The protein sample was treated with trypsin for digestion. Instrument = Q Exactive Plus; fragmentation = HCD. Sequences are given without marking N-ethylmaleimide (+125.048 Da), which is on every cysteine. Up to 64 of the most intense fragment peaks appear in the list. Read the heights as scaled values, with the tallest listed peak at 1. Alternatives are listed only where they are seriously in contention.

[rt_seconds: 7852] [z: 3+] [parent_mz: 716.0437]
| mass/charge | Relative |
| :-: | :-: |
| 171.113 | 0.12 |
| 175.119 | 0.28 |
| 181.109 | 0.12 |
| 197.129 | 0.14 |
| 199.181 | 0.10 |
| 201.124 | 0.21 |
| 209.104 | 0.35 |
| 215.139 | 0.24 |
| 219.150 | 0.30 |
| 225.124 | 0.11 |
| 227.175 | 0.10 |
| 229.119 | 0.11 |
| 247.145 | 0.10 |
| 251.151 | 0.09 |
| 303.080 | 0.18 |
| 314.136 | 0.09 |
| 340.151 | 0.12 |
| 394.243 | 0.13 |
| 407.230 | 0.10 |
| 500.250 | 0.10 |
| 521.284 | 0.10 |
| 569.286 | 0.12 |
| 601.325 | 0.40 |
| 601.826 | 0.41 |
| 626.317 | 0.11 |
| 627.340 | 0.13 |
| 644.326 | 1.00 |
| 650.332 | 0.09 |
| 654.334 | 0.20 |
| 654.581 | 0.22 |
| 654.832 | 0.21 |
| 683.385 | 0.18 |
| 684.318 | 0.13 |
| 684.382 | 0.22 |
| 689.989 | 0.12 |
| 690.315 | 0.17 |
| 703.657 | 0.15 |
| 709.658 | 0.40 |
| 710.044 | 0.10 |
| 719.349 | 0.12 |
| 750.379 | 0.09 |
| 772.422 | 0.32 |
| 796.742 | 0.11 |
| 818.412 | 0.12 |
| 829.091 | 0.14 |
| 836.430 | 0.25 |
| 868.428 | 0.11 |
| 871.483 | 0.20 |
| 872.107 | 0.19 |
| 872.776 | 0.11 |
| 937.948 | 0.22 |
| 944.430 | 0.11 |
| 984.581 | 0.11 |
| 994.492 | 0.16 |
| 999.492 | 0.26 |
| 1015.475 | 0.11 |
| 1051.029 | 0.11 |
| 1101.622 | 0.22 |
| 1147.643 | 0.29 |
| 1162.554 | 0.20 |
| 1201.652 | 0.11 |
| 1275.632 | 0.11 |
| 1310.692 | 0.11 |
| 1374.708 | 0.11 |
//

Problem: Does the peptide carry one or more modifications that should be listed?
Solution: Negative.

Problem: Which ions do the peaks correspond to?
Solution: y6 (644.326) | y7 +K (772.422) | y8 +V (871.483) | y9 +L (984.581) | y10 +Y (1147.643) | y11 +Y (1310.692) | b2 +HA (209.104) | b5 +AQI (521.284) | b6 +E (650.332) | b8 +SV (836.430) | b9 +Y (999.492) | b9(2+) (500.250) | b10 +Y (1162.554) | b11 +L (1275.632) | b12 +V (1374.708) | y6-18 (626.317) | b7-18 (719.349) | b8-18 (818.412) | a2 (181.109) | prec-18(3+) (710.044) | int(PES) (314.136)

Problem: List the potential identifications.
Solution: HAAQIESVYYLVKPPESSK
How sure: secure
Next best: nothing close

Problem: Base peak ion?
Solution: The m/z 644.326 peak is y6, meaning the last 6 residues (PPESSK), charge 1+.

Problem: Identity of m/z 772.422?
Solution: The identity of the m/z 772.422 peak is y7: the last 7 residues (KPPESSK), charge 1+.

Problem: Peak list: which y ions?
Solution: y6, y7, y8, y9, y10 and y11.